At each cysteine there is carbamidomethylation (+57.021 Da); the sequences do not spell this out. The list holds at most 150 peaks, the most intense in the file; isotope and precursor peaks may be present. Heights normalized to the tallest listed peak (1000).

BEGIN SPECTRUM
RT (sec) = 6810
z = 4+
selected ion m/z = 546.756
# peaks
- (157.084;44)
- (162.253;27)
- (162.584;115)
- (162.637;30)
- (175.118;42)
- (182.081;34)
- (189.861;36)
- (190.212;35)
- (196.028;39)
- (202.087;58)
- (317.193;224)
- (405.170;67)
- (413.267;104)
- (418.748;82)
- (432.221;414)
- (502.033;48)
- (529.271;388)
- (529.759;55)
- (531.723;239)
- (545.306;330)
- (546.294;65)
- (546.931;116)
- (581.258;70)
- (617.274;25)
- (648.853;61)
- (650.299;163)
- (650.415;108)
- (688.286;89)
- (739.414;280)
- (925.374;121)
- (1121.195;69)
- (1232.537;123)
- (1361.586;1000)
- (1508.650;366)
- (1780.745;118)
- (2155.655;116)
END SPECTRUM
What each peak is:
mz,ion
175.118,y1
317.193,y3
432.221,y4
925.374,b8
531.723,b9++
581.258,b10++
1232.537,b11
1361.586,b12
1508.650,b13
Match: DNCHSTPLHVAEFMLDAAR, near certain, 99%
Modifications: only the fixed ones | Elemental formula: C92H142N28O30S2 | Calculated mass: 2182.9888 Da | Neutral mass: 2182.995 Da | Order not fixed by the main ion series: D1-L8, M14-L15

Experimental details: Derived from Carassius carassius. Experimental condition: material: brain; extract: phosphopeptides (TiO2 enrichment). Protein digestion was performed with trypsin. Instrument: Q Exactive.